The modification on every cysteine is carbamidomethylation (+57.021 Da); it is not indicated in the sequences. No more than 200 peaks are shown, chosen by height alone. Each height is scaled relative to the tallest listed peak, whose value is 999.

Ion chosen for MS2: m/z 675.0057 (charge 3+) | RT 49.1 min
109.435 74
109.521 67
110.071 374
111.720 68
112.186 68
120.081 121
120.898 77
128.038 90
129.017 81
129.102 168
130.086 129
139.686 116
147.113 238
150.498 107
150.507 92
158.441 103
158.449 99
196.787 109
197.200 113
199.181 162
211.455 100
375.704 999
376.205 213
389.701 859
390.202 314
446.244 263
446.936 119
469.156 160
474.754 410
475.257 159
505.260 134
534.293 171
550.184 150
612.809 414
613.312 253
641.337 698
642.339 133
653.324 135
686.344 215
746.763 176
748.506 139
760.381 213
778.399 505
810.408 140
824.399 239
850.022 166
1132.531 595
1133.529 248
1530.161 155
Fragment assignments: 147.113: y1 +K | 505.260: y5 | 1132.531: y10 | 641.337: b6 | 778.399: b7 +H | 389.701: b7++ | 446.244: b8++ +L | 474.754: b9++ +G | 612.809: b11++ +FE | 686.344: b12++ +F | 824.399: b14++ +FE | 129.102: y1-H2O | 130.086: y1-NH3 | 760.381: b7-H2O | 110.071: immonium H | 120.081: immonium F | 390.202: b7++ iso1 | 475.257: b9++ iso1 | 613.312: b11++ iso1 | 642.339: b6 iso1 | 1133.529: y10 iso1
Putative peptide: GRQLADHLGFEFFEASAK
ID confidence: 99%
Lower-ranked matches: -
Modifications: none
Elemental formula: C92H135N25O27
Intensity explained: 61%
Bond coverage: 9 of 17
Protein's organism: Homo sapiens
Observed mass: 2021.995 Da
Order taken from the database: G1-D6, F10-E11, A15-A17

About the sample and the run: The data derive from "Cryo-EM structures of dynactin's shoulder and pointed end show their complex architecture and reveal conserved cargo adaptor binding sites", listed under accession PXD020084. Species sampled: Homo sapiens. Recorded for this sample: run type: fraction series; material: purified dynactin complex from brain; treatment: BS3 crosslinking; dose: 1.5 mM BS3; time: 2 hours crosslinking at 4 °C; extract: strong cation exchange crosslink enrichment; fraction: SCX fractions 20-21. The sample was digested using trypsin. Instrument for these spectra: Orbitrap Fusion Lumos.